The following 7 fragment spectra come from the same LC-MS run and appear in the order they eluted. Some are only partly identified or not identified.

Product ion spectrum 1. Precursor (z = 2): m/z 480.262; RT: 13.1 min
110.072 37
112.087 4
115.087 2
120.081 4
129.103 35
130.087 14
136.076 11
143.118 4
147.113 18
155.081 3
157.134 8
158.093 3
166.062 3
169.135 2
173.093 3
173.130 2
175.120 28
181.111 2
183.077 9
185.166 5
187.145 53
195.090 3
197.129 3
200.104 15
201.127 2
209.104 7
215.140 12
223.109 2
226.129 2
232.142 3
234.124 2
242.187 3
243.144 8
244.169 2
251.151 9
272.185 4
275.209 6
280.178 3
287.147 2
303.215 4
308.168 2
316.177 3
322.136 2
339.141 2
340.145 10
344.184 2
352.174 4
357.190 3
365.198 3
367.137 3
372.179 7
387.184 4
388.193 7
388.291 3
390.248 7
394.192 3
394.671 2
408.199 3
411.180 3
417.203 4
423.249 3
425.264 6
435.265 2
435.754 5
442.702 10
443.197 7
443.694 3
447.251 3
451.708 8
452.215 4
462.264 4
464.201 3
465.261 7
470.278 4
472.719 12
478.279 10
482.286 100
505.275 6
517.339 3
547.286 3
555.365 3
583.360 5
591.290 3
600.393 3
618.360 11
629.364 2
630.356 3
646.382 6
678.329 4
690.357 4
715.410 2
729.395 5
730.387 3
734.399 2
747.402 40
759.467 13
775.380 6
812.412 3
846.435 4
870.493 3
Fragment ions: immonium R-NH3 at 112.09; y1-H2O at 129.10; y1-NH3 at 130.09; y1 at 147.11; a2 at 157.13; y2 at 303.22; y4 at 547.29; y7 at 846.44
Likeliest peptide: LALDDERK
Est. probability: 65%

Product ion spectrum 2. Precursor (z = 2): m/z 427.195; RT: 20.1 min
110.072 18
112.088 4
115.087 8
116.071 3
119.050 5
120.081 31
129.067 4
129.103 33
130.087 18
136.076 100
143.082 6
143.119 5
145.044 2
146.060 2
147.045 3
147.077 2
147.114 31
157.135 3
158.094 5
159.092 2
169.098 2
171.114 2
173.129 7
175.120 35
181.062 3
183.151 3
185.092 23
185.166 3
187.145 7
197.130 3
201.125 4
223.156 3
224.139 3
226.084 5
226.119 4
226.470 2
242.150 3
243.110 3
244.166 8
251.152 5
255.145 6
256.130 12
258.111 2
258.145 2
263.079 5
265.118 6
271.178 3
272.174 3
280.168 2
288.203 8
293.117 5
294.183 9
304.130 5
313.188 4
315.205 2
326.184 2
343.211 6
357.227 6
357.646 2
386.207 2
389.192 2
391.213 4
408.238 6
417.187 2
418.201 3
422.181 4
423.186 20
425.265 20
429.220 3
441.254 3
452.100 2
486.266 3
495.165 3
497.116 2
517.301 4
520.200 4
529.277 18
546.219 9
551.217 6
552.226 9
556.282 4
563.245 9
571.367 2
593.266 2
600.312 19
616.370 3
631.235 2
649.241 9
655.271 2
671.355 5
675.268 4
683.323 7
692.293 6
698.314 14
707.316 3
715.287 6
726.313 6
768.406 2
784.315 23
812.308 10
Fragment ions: no ion series assigned
Likeliest peptide: none found

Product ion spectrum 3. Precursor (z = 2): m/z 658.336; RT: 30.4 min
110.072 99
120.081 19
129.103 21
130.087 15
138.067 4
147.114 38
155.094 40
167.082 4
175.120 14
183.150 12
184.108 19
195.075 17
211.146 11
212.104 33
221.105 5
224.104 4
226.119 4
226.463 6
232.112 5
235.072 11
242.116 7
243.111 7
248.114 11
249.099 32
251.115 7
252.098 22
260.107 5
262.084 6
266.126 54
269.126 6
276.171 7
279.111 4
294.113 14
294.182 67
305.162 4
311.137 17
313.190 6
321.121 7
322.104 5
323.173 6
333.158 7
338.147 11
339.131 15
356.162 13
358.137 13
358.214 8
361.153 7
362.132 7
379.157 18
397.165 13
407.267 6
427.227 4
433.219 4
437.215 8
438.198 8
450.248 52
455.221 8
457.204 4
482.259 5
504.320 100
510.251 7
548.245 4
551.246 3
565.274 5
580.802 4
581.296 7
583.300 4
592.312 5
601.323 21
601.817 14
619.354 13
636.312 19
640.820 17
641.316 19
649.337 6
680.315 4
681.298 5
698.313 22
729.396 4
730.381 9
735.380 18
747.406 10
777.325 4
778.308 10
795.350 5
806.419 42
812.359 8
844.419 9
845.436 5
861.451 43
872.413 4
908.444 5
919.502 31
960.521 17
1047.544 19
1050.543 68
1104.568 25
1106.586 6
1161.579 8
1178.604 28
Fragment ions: no ion series assigned
Likeliest peptide: unassigned
Some peaks fit a peptide that may have been co-isolated: HQMIAVADAGFR (2+), giving y1 at 175.12; b2 at 266.13; b3 at 397.17; y4 at 450.25; b4 at 510.25; y5 at 565.27; y6 at 636.31; y7 at 735.38; y8 at 806.42; y9 at 919.50; y10 at 1050.54; y11 at 1178.60

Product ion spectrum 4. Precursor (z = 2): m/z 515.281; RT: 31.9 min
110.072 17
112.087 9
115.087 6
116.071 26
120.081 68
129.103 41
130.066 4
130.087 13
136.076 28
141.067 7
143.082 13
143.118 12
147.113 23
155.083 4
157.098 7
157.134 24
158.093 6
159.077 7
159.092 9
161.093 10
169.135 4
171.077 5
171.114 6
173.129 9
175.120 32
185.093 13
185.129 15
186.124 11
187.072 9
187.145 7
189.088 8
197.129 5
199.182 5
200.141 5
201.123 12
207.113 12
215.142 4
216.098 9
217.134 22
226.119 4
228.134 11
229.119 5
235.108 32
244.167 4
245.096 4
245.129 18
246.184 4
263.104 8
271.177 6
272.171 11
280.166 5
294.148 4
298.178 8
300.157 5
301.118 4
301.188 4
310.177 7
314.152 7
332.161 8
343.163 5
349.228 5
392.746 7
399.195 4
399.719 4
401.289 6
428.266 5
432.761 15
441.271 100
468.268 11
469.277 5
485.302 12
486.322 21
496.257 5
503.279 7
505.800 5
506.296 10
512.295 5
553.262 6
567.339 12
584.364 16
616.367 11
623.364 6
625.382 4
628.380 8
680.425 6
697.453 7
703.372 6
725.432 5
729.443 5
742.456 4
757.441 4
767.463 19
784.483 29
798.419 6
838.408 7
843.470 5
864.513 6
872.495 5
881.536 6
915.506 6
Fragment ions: no ion series assigned
Likeliest peptide: not identified

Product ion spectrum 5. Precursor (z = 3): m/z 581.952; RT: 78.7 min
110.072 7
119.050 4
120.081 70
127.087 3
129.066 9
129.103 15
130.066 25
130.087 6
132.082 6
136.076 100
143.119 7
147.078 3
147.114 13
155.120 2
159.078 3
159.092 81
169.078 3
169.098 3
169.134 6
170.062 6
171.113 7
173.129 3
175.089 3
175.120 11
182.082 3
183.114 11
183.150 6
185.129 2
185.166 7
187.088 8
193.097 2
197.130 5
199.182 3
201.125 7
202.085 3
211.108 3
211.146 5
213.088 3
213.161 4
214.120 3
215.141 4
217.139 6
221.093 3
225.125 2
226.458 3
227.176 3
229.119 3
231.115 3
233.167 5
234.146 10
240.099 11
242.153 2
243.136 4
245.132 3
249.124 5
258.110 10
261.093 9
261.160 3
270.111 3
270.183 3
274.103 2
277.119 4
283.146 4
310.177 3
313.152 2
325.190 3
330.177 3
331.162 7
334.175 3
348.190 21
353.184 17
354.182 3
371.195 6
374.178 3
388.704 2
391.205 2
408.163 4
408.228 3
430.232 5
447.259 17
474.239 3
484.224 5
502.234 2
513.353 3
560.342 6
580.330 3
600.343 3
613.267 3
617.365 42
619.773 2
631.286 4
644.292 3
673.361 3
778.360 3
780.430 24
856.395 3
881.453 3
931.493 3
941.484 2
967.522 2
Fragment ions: immonium F at 120.08; y1-H2O at 129.10; y1-NH3 at 130.09; immonium Y at 136.08; int. GL-CO at 143.12; y1 at 147.11; immonium W at 159.09; int. GL at 171.11; int. LV-CO at 185.17; int. YG-CO at 193.10; int. NS at 202.09; int. LV at 213.16; int. VN at 214.12; int. LM-CO at 217.14; int. YG at 221.09; y2 at 234.15; b2-H2O at 240.10; int. QL at 242.15; int. LM at 245.13; int. EF-CO at 249.12; b2 at 258.11; int. ME at 261.09; int. GLV at 270.18; int. EF at 277.12; y3-H2O at 330.18; y3-NH3 at 331.16; y3 at 348.19; b3-H2O at 353.18; b3 at 371.20; int. LME at 374.18; int. MEF at 408.16; y4-NH3 at 430.23; y4 at 447.26; a4 at 474.24; b4-H2O at 484.22; b4 at 502.23; y5 at 560.34; y6-NH3 at 600.34; b5-H2O at 613.27; y6 at 617.37; b5 at 631.29; y7 at 780.43
Likeliest peptide: EQLMEFWYGLVNSK
Est. probability: 99%

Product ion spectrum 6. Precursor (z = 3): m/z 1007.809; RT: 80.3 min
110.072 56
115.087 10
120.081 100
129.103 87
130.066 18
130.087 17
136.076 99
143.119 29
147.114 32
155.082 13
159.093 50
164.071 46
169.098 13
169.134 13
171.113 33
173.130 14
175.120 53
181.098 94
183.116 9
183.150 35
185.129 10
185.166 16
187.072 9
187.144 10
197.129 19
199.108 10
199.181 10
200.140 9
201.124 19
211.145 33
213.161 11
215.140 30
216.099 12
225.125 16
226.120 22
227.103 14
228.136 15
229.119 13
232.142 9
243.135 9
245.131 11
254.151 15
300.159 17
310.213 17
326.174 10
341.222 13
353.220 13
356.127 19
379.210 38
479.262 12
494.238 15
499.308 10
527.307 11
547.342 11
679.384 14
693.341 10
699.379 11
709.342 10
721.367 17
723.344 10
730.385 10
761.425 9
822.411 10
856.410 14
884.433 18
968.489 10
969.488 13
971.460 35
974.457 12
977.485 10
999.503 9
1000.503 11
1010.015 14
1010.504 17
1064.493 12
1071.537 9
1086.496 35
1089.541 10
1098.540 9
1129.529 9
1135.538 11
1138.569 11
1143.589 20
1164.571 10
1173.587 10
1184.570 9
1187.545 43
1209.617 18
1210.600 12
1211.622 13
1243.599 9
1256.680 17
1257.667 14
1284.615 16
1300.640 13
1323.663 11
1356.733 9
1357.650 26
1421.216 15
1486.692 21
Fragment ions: no ion series assigned
Likeliest peptide: unassigned

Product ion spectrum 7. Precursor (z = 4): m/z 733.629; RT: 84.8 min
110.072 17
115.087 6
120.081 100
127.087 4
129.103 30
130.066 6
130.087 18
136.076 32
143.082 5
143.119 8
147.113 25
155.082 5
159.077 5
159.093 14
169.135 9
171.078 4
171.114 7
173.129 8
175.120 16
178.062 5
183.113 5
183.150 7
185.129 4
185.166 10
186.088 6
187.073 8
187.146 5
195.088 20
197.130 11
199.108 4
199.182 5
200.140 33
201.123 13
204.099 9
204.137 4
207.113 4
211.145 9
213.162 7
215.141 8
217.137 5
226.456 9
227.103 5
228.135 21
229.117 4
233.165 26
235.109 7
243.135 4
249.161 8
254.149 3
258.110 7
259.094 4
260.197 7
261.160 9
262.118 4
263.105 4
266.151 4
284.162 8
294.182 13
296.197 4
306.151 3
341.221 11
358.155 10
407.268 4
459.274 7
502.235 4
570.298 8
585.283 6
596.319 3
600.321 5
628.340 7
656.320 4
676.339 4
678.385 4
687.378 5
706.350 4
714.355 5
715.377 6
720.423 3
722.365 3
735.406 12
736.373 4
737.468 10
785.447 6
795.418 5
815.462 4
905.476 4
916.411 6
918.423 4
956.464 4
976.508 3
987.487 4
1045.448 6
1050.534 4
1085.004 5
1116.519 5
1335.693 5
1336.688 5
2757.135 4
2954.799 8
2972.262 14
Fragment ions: no ion series assigned
Likeliest peptide: not identified

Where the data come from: The digestion used trypsin. The data were collected using HCD fragmentation.